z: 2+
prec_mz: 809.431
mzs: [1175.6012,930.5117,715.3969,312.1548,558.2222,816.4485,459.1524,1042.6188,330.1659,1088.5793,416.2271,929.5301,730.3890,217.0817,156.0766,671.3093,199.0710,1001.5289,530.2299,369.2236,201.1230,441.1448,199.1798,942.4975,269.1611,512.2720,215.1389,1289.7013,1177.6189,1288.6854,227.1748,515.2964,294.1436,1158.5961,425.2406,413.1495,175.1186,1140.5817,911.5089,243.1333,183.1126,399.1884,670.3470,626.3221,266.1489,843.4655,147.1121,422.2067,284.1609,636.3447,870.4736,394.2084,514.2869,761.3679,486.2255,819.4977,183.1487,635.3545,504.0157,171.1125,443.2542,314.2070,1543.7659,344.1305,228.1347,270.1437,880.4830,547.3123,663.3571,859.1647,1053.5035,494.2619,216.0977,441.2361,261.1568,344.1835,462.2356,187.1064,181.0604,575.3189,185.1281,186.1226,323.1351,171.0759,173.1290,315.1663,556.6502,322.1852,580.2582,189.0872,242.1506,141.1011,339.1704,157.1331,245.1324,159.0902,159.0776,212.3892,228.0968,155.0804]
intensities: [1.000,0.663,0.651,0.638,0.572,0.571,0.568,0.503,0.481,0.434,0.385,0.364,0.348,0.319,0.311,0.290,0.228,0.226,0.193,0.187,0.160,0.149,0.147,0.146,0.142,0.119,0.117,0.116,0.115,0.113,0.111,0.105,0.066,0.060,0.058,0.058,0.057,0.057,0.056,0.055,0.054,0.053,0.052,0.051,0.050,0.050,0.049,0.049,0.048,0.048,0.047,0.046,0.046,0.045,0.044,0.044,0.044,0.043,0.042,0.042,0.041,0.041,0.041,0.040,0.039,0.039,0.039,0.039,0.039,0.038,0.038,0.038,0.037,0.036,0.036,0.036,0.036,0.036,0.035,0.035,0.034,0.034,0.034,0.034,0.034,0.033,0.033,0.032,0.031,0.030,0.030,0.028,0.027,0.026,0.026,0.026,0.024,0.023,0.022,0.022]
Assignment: ESLLSSASLSQVFLH [99%]
Intensity explained: 50%
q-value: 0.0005
Species: Homo sapiens
Precursor neutral mass: 1616.847 Da
Cleavage: one end was not made by the enzyme
Ions assigned: {"1175.6012": "y11+", "930.5117": "y8+", "312.1548": "b3-H2O+", "330.1659": "b3+", "1088.5793": "y10+", "416.2271": "y3+", "730.3890": "y6+", "217.0817": "b2+", "156.0766": "y1+", "199.0710": "b2-H2O+", "1001.5289": "y9+", "201.1230": "int. SL", "199.1798": "int. LL-CO", "269.1611": "y2+", "512.2720": "b5-H2O+", "1288.6854": "y12+", "227.1748": "int. LL", "515.2964": "y4+", "425.2406": "b4-H2O+", "183.1126": "int. SL-H2O", "670.3470": "b7-H2O+", "626.3221": "y5-NH3+", "843.4655": "y7+", "636.3447": "y12-NH3++", "443.2542": "b4+", "314.2070": "int. SLL", "228.1347": "int. QV", "216.0977": "int. SQ", "462.2356": "int. SQVF", "173.1290": "int. SL-CO", "315.1663": "int. SQV", "189.0872": "a2+", "159.0776": "int. SA"}

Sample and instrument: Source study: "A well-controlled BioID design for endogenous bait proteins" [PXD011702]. The biological source of the sample is Homo sapiens. The study develops a BioID proximity-labelling design for endogenous p53 in which a T2A-BirA* module is knocked into the TP53 locus and a base editor converts T2A cleavage into a p53-BirA* fusion, giving isogenic control and bait populations. Endogenous-design samples are compared with forced overexpression of p53-BirA* and parental controls by label-free quantification after doxorubicin treatment, in biological triplicate. Recorded for this sample: strain: HCT116; material: cells; treatment: doxorubicin and biotin; dose: doxorubicin 1 µM; biotin 50 µM; time: 24 h; medium: McCoy's 5A with dialyzed FBS; extract: streptavidin enrichment of biotinylated proteins. Enzymatic digestion was performed using trypsin. Measurements were performed with Q Exactive as the instrument. The peak lists were processed by MaxQuant, which moves fragments of known charge to their 1+ m/z.